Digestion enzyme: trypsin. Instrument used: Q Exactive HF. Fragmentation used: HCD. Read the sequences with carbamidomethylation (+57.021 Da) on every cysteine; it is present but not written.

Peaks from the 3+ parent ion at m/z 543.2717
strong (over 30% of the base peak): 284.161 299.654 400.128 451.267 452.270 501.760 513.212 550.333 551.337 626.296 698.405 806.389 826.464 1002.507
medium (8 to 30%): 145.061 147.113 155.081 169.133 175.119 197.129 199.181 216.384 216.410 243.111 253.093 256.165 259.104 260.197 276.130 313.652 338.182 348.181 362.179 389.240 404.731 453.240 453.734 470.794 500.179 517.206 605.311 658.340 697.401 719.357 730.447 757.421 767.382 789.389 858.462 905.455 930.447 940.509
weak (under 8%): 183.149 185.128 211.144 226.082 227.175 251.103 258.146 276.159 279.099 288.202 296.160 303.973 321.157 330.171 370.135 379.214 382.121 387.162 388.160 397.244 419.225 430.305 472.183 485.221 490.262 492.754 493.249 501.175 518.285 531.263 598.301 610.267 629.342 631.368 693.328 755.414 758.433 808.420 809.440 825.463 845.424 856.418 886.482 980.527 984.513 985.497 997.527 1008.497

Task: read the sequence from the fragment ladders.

The precursor ion (m/z 543.2717, charge 3+) has a neutral mass of 1626.793 Da.

y ladder (C-terminus first), start = water + proton (19.018):
y1 147.113: +128.095 = K
y2 276.159: +129.046 = E
y3 389.240: +113.081 = L/I
y4 518.285: +129.045 = E
y5 605.311: +87.026 = S
y6 719.357: +114.046 = N
y7 806.389: +87.032 = S
y8 905.455: +99.066 = V
y9 1002.507: +97.052 = P
From the final y ion to the full peptide (MH+): 625.29 = a gap that this step does not resolve

b series from the N-terminal end, starting value H+ (1.007):
b2 253.093: +252.086 = possibly D + H (order not shown)
b3 400.128: +147.035 = M(+15.99)
b4 513.212: +113.084 = L/I
b5 626.296: +113.084 = L/I

So far the sequence reads <252.086>M[Oxidation]LLPVSNSELEK, with masses in place of the unread parts. Any L could be I.

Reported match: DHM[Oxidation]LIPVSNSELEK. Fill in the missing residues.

DH weighs 252.086, for the gap of 252.086.
The peptide's calculated mass is 1626.792 Da.

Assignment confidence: confident, 99%
Peak assignments:
- y1, 147.113
- b2, 253.093
- y2-H2O, 258.146
- y2, 276.159
- internal PVS, 284.161
- b5++, 313.652
- b6++, 362.179
- b3-H2O, 382.121
- y3, 389.240
- internal IPVS, 397.244
- b3, 400.128
- a4, 485.221
- y9-H2O++, 492.754
- y9-NH3++, 493.249
- y9++, 501.760
- b4, 513.212
- y4, 518.285
- a5, 598.301
- y5, 605.311
- b5, 626.296
- y6, 719.357
- y7, 806.389
- y8, 905.455
- y9, 1002.507
Looks chimeric with: SGNQFVLYR, 2+, precursor 542.28. Ions: b2 145.061, y1 175.119, b3 259.104, y2 338.182, b4 387.162, y3 451.267, y4 550.333, y5 697.401, y6 825.463